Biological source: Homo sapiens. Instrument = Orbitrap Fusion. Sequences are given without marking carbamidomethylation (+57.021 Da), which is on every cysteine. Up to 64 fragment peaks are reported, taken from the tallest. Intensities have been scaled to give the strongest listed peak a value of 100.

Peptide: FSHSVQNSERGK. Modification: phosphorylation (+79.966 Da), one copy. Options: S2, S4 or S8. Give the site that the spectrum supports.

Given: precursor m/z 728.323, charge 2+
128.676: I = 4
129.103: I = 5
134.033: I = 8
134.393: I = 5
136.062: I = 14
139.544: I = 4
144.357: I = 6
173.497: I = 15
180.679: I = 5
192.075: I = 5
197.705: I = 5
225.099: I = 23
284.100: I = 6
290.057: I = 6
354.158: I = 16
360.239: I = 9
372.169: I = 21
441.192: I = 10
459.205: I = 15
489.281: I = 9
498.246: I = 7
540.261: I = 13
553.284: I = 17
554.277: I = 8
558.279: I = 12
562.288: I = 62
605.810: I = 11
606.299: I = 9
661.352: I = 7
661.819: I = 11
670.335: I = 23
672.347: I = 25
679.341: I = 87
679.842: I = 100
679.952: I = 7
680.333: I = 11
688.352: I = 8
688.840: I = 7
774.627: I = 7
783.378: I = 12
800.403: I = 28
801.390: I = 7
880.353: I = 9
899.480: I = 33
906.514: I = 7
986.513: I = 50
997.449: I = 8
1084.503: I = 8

So it is S8: FSHSVQNS[Phospho]ERGK. ion(s): b4 at 459.205 and y8 at 997.449 | fits: S8 | does not fit: S4. The modification must be on S8, not on S2, to fit b3 at 372.169, b4 at 459.205 and y8 at 997.449.

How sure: very high
Ions assigned: 360.24 = y3, 489.28 = y4, 997.45 = y8, 1084.50 = y9, 372.17 = b3, 459.21 = b4, 558.28 = b5, 129.10 = y1-H2O, 672.35 = y6-H3PO4, 800.40 = y7-H3PO4, 880.35 = y7-H2O, 899.48 = y8-H3PO4, 986.51 = y9-H3PO4, 562.29 = y10-H3PO4++, 605.81 = y11-H3PO4++, 354.16 = b3-H2O, 441.19 = b4-H2O, 540.26 = b5-H2O, 606.30 = b11-H3PO4++, 679.34 = p-H3PO4++, 225.10 = int. SH, 679.84 = p-H3PO4++ 13C, 680.33 = p-H3PO4++ 13C2